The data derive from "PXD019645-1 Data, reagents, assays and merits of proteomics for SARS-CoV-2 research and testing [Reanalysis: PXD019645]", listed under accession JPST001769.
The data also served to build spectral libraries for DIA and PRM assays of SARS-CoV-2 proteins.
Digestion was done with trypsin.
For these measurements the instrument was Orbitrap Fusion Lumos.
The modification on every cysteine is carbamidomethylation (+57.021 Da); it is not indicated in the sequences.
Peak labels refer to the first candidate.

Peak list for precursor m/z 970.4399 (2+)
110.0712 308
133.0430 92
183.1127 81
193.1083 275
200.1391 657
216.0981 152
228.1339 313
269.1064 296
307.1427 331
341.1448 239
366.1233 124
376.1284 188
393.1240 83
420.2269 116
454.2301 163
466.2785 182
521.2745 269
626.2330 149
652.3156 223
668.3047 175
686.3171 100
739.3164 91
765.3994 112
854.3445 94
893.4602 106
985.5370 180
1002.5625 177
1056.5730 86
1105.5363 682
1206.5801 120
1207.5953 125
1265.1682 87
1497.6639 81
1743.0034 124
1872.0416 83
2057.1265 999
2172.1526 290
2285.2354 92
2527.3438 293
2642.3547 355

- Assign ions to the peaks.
  307.1427 y2, 420.2269 y3, 521.2745 y4, 652.3156 y5, 765.3994 y6, 893.4602 y7, 1105.5363 y9, 1206.5801 y10, 1497.6639 y12, 228.1339 b2, 200.1391 a2, 341.1448 internal-PDQ, 376.1284 internal-SQC, 393.1240 internal-CMT, 454.2301 internal-PDQL, 686.3171 internal-PDQLMT, 133.0430 C(cam) immonium

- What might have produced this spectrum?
  * NISQCMTPDQLMTLCK [very strong, 99%]

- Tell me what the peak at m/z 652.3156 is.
  The ion y5 accounts for m/z 652.3156: the last 5 residues (MTLCK), charge 1+.